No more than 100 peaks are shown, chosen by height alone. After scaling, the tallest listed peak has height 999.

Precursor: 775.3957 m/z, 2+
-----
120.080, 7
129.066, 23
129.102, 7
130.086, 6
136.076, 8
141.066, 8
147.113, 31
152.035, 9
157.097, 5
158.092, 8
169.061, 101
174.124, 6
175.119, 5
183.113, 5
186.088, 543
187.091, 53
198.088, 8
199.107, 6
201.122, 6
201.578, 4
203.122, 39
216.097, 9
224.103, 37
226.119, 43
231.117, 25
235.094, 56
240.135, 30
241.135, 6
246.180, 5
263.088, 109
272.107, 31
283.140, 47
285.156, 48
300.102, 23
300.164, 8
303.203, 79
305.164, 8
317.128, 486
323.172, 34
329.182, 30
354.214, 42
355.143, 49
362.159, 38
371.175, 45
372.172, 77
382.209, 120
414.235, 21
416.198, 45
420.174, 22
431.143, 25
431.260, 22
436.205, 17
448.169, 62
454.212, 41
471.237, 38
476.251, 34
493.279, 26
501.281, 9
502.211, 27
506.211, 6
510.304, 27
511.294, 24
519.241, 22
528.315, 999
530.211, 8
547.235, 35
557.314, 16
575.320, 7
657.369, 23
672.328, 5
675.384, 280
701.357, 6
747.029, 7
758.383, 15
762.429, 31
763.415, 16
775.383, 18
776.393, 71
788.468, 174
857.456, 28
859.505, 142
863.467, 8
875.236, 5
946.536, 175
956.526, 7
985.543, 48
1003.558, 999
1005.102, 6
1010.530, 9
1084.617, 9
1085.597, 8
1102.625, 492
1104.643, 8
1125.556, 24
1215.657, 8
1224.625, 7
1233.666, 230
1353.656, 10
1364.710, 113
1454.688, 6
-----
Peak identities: immonium F = 120.08, y1-H2O = 129.10, y1-NH3 = 130.09, y1 = 147.11, int. VG = 157.10, a2 = 158.09, b2-NH3 = 169.06, b2 = 186.09, b2 13C = 187.09, int. GSA-H2O = 198.09, int. MV-CO = 203.12, int. GSA = 216.10, int. PQ = 226.12, int. MV = 231.12, int. MM-CO = 235.09, y2 = 246.18, int. MM = 263.09, int. PQG = 283.14, int. QGV = 285.16, b3-NH3 = 300.10, y3 = 303.20, b3 = 317.13, int. GSAL = 329.18, int. MMV = 362.16, int. PQGV = 382.21, y4-NH3 = 414.24, a4 = 420.17, b4-NH3 = 431.14, y4 = 431.26, b4 = 448.17, y10-H2O(2+) = 493.28, a5 = 519.24, y5 = 528.32, b5-NH3 = 530.21, b5 = 547.24, y6 = 675.38, y7 = 788.47, y8 = 859.51, y9 = 946.54, y10-H2O = 985.54, y10 = 1003.56, y11-H2O = 1084.62, y11-NH3 = 1085.60, y11 = 1102.63, y12-H2O = 1215.66, y12 = 1233.67, y13 = 1364.71
Ranking:
1. GQMMVGSALFPQGVK (99%)
Modifications: none | Calculated mass: 1548.7793 Da | Mass error: -1.6 ppm | Intensity explained: 85% | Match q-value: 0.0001 | Species: Trichoplusia ni | Precursor neutral mass: 1548.777 Da

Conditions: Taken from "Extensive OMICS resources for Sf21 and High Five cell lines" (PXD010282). Species listed for the study: Spodoptera frugiperda and Trichoplusia ni. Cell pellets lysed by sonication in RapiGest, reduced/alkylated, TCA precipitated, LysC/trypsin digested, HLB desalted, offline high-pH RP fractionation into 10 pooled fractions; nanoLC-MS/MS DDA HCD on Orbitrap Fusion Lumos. Sample conditions: strain: High Five; material: cells; extract: tryptic peptides, high pH reversed-phase prefractionated; method: MaxQuant Andromeda peak list, HCD FTMS. enzyme=trypsin. Note that fragments of known charge are reported as if singly charged.